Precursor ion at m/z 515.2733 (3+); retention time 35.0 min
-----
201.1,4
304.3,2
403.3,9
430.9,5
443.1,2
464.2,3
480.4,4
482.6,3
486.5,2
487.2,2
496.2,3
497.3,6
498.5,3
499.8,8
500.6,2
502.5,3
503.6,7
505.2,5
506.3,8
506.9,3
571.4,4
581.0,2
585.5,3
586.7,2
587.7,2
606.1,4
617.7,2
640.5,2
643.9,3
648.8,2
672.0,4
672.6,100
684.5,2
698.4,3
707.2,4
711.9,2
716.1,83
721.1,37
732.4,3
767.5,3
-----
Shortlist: {"LSGNNVVKDVDVER": "99%"}
Matched intensity: 64%
Cleavages seen: 9 of 13
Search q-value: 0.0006
Protein: Sushi, von Willebrand factor type A, EGF and pentraxin domain-containing protein 1 (A0A8W8JQB4)
Protein positions: 1736-1749
Neutral mass: 1542.798 Da
Annotation: 201.1 [b(2)], 304.3 [y(2)], 403.3 [y(3)], 430.9 [y(7)++], 480.4 [y(8)++], 486.5 [b(5)], 571.4 [b(11)++], 585.5 [b(6)], 643.9 [y(11)++], 672.6 [y(12)++], 684.5 [b(7)], 716.1 [y(13)++], 732.4 [y(6)]

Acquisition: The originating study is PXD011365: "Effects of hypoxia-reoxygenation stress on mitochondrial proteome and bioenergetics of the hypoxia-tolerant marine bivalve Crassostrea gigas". Species of origin: Magallana gigas. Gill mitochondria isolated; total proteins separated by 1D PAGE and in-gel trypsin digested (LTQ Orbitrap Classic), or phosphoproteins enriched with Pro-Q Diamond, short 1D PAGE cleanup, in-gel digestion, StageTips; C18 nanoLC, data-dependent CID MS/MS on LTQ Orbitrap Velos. Sample details: material: gill mitochondria. Proteolysis: trypsin. Dissociation method: CID. Fragment tolerance: 0.5 m/z.